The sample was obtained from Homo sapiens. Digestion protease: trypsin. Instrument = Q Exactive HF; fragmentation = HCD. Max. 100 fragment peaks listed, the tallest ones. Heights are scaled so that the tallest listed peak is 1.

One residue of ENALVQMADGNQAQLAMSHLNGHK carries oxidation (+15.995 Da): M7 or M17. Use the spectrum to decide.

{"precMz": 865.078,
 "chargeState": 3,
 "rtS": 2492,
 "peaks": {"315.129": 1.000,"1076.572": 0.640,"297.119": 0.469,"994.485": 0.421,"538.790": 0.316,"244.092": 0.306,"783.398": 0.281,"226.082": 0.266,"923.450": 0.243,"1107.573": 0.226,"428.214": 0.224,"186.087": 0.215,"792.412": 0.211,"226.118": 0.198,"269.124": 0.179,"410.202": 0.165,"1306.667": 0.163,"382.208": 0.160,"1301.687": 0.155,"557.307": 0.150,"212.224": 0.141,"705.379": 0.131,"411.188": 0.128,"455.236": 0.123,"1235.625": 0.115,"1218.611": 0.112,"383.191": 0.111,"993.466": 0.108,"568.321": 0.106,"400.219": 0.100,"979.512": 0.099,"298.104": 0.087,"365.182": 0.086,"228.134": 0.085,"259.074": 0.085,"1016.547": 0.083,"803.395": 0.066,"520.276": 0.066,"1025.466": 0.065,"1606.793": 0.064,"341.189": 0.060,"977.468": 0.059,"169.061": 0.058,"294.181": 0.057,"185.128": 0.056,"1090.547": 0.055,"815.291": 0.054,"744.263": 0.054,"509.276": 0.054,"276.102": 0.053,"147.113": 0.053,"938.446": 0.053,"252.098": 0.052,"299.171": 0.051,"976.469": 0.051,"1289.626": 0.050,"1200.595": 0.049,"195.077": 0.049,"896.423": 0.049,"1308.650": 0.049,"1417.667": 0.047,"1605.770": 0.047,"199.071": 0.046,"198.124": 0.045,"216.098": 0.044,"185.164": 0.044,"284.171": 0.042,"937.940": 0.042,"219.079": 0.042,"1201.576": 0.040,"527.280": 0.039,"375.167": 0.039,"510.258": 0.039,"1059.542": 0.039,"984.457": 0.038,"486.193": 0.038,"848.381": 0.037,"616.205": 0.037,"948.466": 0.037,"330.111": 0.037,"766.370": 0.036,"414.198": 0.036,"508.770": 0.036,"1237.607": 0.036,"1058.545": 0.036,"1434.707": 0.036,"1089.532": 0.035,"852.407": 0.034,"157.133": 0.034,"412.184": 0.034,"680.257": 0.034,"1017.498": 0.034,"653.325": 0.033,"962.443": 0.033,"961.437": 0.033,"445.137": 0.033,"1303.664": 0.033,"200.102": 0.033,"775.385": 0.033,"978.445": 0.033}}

Placement on M7 fits y8 at 923.450, y9 at 994.485 and y10 at 1107.573; placement on M17 does not. M7 is the site: ENALVQM[Oxidation]ADGNQAQLAMSHLNGHK.

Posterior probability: 99%
Peak identities: y1 +K (147.11), y2 +H (284.17), y3 +G (341.19), y4 +N (455.24), y5 +L (568.32), y6 +H (705.38), y7 +S (792.41), y8 +M (923.45), y9 +A (994.49), y10 +L (1107.57), y11 +Q (1235.63), y12 +A (1306.67), y13 +Q (1434.71), y15 +GN (1605.77), y15(2+) (803.40), y17(2+) +AD (896.42), b2 +EN (244.09), b3 +A (315.13), b4 +L (428.21), b5 +V (527.28), y7-17 (775.39), y9-18 (976.47), y9-17 (977.47), y10-17 (1090.55), y11-17 (1218.61), y12-17 (1289.63), y14-17(2+) (766.37), y16-17(2+) (852.41), y18-17(2+) (961.44), y19-17(2+) (1025.47), b2-18 (226.08), b3-18 (297.12), b3-17 (298.10), b4-18 (410.20), b4-17 (411.19), b5-18 (509.28), b5-17 (510.26), a2 (216.10), a4 (400.22), internal AL-28 (157.13), internal AL (185.13), internal QA (200.10), internal M[Oxidation]A (219.08), internal VQ (228.13), internal QM[Oxidation] (276.10), internal NAL (299.17), internal VQM[Oxidation] (375.17)
Probably co-isolated: ANELPQPPVPEPANAGK, 2+, precursor 864.95. Ions: b2 (186.09), y6 (557.31), b6 (653.33), y8 (783.40), y10 (979.51), y11 (1076.57), y13 (1301.69)